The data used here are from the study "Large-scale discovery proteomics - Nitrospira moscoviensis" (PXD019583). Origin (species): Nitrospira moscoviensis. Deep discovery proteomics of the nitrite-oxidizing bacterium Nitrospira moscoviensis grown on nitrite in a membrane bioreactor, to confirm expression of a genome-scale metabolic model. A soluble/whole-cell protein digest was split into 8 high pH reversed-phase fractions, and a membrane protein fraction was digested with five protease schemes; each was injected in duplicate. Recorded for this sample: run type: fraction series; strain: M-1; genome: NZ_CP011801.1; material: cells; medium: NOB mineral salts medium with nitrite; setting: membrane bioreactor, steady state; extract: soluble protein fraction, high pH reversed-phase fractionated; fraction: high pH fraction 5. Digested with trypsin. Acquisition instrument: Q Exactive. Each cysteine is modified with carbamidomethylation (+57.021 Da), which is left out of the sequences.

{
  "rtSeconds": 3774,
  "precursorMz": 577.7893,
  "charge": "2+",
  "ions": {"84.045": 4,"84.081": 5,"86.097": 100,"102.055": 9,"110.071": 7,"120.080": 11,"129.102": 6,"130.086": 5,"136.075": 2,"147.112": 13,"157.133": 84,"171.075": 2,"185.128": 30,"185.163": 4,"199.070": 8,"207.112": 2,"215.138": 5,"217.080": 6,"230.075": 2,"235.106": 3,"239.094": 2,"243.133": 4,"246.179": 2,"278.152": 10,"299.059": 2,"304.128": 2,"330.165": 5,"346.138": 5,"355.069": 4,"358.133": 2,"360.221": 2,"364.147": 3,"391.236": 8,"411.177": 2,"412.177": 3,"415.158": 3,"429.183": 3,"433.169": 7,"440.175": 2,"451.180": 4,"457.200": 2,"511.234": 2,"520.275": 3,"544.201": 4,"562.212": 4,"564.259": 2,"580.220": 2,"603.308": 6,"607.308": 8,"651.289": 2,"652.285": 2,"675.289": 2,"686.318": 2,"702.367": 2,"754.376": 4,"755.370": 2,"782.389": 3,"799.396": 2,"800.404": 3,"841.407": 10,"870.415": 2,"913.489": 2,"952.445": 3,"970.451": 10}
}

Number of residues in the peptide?
It contains 10 residues.

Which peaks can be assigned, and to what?
147.112: y_1 +K, 278.152: y_2 +M, 391.236: y_3 +I, 520.275: y_4 +E, 607.308: y_5 +S, 754.376: y_6 +F, 841.407: y_7 +S, 970.451: y_8 +E, 185.128: b_2 +AL, 129.102: y_1-H2O, 130.086: y_1-NH3, 952.445: y_8-H2O, 157.133: a_2, 199.070: int(ES-H2O), 207.112: int(SF-CO), 215.138: int(LE-CO), 217.080: int(ES), 235.106: int(SF), 243.133: int(LE), 330.165: int(LES), 346.138: int(ESF-H2O), 364.147: int(ESF), 451.180: int(ESFS), 84.045: Imm-E-H2O, 84.081: Imm-K-NH3, 86.097: Imm-L/I, 102.055: Imm-E, 120.080: Imm-F

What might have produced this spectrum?
ALESFSEIMK 0.99
Likely also present: QYHVGTLILVGADNVK (3+, m/z 576.32): 246.179: y_2, 360.221: y_3, 429.183: b_3, 603.308: y_6, 686.318: b_6